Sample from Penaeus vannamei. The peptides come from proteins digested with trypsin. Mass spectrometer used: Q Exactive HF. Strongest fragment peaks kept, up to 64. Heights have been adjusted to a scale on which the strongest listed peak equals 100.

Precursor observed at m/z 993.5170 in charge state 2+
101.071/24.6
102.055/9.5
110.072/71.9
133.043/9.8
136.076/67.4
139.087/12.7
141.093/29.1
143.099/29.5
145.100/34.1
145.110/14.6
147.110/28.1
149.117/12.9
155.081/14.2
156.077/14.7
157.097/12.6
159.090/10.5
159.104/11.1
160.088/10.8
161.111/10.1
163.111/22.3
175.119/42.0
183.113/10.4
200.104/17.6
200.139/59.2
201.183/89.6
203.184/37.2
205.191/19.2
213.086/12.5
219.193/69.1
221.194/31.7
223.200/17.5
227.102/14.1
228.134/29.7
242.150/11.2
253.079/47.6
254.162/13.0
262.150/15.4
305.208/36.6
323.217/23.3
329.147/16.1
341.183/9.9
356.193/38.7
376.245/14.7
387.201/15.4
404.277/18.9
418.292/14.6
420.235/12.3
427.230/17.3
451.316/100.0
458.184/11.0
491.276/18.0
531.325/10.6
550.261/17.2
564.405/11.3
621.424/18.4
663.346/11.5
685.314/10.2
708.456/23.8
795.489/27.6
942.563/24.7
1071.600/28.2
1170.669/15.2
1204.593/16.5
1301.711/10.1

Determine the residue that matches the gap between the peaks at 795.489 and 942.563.
The separation is 147.074, consistent with phenylalanine (F) at residue mass 147.068.

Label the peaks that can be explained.
y1: 451.316
y2: 564.405
y3: 621.424
y4: 708.456
y5: 795.489
y6: 942.563
y7: 1071.600
y8: 1170.669
y9: 1301.711
b2: 228.134
b3: 356.193
b4: 427.230
b6: 685.314
a2: 200.139
int(QAE): 329.147
Q immonium: 101.071
E immonium: 102.055

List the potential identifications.
NIQAEEMVEFSSGLK[iTRAQ8plex] (very strong)